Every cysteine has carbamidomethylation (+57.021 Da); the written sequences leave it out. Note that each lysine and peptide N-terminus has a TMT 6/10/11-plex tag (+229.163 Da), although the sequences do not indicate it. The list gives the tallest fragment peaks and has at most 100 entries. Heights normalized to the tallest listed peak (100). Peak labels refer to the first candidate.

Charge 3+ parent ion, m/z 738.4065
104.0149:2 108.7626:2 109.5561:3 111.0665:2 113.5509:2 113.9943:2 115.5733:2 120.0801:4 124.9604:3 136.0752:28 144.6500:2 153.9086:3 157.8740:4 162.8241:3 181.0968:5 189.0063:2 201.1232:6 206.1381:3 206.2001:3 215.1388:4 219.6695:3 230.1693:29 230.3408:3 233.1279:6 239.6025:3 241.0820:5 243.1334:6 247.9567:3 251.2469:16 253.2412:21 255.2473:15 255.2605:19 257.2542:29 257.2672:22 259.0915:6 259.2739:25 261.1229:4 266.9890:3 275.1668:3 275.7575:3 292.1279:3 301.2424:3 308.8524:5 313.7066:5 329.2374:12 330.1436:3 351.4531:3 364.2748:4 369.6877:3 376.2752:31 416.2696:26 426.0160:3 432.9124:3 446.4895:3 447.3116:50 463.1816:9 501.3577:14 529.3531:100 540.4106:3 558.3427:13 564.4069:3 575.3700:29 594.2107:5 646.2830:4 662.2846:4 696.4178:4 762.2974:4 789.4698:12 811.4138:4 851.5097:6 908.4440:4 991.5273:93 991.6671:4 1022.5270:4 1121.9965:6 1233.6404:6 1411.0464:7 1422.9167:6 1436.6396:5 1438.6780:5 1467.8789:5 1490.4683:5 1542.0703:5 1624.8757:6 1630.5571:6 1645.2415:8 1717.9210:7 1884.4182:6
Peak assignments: 529.3531 is b3, 991.5273 is b7, 447.3116 is y2, 376.2752 is y1, 575.3700 is y3, 230.1693 is whole tag, 136.0752 is imm. Y, 416.2696 is b2, 501.3577 is a3, 558.3427 is y3-NH3, 329.2374 is b1, 789.4698 is b5, 463.1816 is int. PYSD, 201.1232 is int. SL, 851.5097 is y5, 233.1279 is int. PY-CO, 259.0915 is int. EE, 243.1334 is int. IE, 241.0820 is int. EE-H2O, 261.1229 is int. PY, 215.1388 is int. IE-CO, 301.2424 is a1, 292.1279 is int. YQ
First choice: VSLPYSDIEELYQAK
Confidence: near certain, 99%
PTMs: only the fixed ones
Formula: C96[13C]8H163N19[15N]2O31
Calculated monoisotopic mass: 2212.2033 Da
Share of listed intensity explained: 57%
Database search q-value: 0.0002
Protein: Phosphatidylinositol glycan, class S (MGAL_10B050089, A0A8B6DEL7)
Position in protein: 45-59
Order not shown by the fragments: P4-Y5, S6-D7, I8-E10, L11-Y12

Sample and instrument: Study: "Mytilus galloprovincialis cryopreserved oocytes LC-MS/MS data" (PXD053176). Source species: Mytilus galloprovincialis. Experimental condition: material: oocytes; multiplexed conditions: seawater control, DMSO 1.5 M, ethylene glycol 1.5 M, each cryoprotectant with flash freezing or monitored slow freezing; fraction: 5. The protein sample was treated with trypsin for digestion. The instrument used was LTQ Orbitrap Elite.